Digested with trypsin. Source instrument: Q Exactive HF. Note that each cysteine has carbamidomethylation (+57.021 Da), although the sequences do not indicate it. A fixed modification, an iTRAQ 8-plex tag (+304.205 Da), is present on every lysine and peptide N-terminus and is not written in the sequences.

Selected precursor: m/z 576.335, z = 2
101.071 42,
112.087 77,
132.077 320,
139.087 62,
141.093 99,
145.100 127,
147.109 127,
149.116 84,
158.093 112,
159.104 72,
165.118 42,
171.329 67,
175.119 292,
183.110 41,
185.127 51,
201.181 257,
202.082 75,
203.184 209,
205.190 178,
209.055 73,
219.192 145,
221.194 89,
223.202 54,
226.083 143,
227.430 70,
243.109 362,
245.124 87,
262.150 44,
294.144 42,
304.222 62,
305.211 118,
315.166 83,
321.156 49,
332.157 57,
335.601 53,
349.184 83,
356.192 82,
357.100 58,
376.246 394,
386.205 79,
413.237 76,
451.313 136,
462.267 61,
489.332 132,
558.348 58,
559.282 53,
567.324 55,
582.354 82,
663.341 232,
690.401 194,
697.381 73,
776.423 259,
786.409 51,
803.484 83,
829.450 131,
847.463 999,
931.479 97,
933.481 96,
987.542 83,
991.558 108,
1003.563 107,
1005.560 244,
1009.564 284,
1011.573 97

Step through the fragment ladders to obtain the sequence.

The precursor m/z of 576.335 at charge 2+ translates to a neutral mass of 1150.655 Da.

y-ion series, C-terminus onward, starting at 19.018 (water plus a proton):
y1 175.119: +156.101 = R
y2 262.150: +87.031 = S
y3 349.184: +87.034 = S
y4 462.267: +113.083 = L/I
y6 663.341: +201.074 = a gap that may be N + S (this step gives no order)
y7 776.423: +113.082 = L/I
Subtract the last y ion from the whole peptide (MH+): 375.24 = A with the terminal +304.21

In the b series, reading runs from the N-terminus and begins at a proton (1.007):
b1 376.246: +375.239 = A with the terminal +304.21
b2 489.332: +113.086 = L/I
b4 690.401: +201.069 = a gap that may be N + S (this step gives no order)
b5 803.484: +113.083 = L/I
What remains between the final b ion and the whole peptide (MH+, less water)? 330.17 = an unresolved gap

What the steps support is AL{201.069}LSSR; they leave the rest open. Any L could be I.

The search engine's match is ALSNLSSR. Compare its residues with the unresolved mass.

201.069 Da is SN, whose residues add up to 201.075.
The peptide's calculated mass is 1150.661 Da.

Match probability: 0.99
Annotation: imm(R-NH3) = 112.087 | y1-NH3+ = 158.093 | y1+ = 175.119 | y2-NH3+ = 245.124 | y2+ = 262.150 | whole tag = 305.211 | internal LSN = 315.166 | y3-NH3+ = 332.157 | y3+ = 349.184 | b1+ = 376.246 | y4+ = 462.267 | b2+ = 489.332 | b3-H2O+ = 558.348 | y5-NH3+ = 559.282 | p-H2O++ = 567.324 | y6+ = 663.341 | b4+ = 690.401 | y7+ = 776.423 | b5+ = 803.484